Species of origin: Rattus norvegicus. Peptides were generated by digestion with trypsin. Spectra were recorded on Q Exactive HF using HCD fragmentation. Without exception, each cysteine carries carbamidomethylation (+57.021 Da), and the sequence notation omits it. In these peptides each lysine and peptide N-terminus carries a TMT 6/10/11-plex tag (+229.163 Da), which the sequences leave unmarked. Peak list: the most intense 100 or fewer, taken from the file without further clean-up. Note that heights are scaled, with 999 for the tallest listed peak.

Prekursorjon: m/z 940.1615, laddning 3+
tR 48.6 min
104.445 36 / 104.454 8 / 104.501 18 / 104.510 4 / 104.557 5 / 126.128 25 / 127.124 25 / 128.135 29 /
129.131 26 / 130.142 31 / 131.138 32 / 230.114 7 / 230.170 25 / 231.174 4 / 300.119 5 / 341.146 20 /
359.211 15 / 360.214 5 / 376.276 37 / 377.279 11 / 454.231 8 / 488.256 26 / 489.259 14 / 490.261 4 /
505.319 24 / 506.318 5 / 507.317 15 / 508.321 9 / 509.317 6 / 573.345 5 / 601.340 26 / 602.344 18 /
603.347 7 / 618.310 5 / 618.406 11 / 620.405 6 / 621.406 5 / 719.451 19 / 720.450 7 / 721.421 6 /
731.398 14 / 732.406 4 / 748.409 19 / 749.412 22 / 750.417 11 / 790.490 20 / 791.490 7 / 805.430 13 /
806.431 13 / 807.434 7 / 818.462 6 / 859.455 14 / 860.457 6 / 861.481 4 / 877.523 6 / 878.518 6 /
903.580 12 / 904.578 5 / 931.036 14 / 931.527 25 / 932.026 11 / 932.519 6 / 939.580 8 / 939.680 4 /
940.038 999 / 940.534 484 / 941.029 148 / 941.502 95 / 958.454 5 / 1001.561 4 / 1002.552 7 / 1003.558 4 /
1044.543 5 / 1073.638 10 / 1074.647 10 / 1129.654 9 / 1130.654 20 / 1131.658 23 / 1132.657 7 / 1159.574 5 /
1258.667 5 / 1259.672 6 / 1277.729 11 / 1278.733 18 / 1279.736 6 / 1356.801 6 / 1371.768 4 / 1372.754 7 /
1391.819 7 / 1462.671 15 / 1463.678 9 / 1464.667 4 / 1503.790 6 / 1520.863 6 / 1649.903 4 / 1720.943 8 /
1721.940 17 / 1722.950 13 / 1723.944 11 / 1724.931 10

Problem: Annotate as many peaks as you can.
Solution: y1 at 376.28 | y2 at 505.32 | y3 at 618.41 | y4 at 719.45 | y5 at 790.49 | y6 at 903.58 | y10 at 1356.80 | b1 at 359.21 | b3 at 618.31 | b4 at 731.40 | b5 at 859.46 | b7 at 1044.54 | b8 at 1159.57 | b11 at 1462.67 | int. PDQ at 341.15 | int. PDQL at 454.23 | tag ion at 230.17 | reporter ion at 126.13 | reporter ion at 127.12 | reporter ion at 128.14 | reporter ion at 129.13 | reporter ion at 130.14 | reporter ion at 131.14 | tag ion iso1 at 231.17 | b1 iso1 at 360.21 | y1 iso1 at 377.28 | y2 iso1 at 506.32 | y4 iso1 at 720.45 | b4 iso1 at 732.41 | y5 iso1 at 791.49 | b5 iso1 at 860.46 | y6 iso1 at 904.58 | b11 iso1 at 1463.68

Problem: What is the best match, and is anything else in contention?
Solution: EQMIQGQDSSEPDQLLATLEK
Confidence: 0.99
Another precursor seems to contribute: EEIFGPVQQIMK, 2+, precursor 939.04. Ions: b2 at 488.26 | y2 at 507.32 | b3 at 601.34 | y3 at 620.41 | b4 at 748.41 | b5 at 805.43